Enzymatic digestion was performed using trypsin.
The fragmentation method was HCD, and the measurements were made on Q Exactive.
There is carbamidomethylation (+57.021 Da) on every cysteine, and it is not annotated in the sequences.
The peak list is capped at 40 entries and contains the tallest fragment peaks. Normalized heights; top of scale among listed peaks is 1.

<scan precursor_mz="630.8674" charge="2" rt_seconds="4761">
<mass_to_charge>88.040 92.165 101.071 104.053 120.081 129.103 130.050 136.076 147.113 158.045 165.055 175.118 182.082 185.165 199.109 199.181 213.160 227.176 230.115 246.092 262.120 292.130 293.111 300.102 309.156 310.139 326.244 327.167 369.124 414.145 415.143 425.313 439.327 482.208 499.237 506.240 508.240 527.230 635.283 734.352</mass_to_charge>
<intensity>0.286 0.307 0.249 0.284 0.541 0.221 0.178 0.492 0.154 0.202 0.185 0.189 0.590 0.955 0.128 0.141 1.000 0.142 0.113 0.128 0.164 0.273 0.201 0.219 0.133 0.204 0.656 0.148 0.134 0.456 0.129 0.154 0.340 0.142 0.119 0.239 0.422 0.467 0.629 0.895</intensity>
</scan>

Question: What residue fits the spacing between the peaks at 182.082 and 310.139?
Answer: The gap comes to 128.057. The residue that fits is glutamine (Q), residue mass 128.059.

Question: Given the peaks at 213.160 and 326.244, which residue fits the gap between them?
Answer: Taking the difference yields 113.084, in agreement with leucine or isoleucine (L/I), residue mass 113.084.

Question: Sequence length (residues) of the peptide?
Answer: 11 residues in total.

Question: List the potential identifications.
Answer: VIILVNTPTQY
Match confidence: firm, 99%
Other possibilities: none found

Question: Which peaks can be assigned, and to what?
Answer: 182.08 y1, 310.14 y2, 508.24 y4, 213.16 b2, 326.24 b3, 439.33 b4, 292.13 y2-H2O, 293.11 y2-NH3, 185.17 a2, 309.16 internal-PTQ-H2O, 327.17 internal-PTQ, 101.07 Imm-Q, 136.08 Imm-Y

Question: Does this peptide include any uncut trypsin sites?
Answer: Count: 0.

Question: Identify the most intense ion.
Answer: The peak at m/z 213.160 is assigned to b2, which represents the first 2 residues (VI), charge 1+.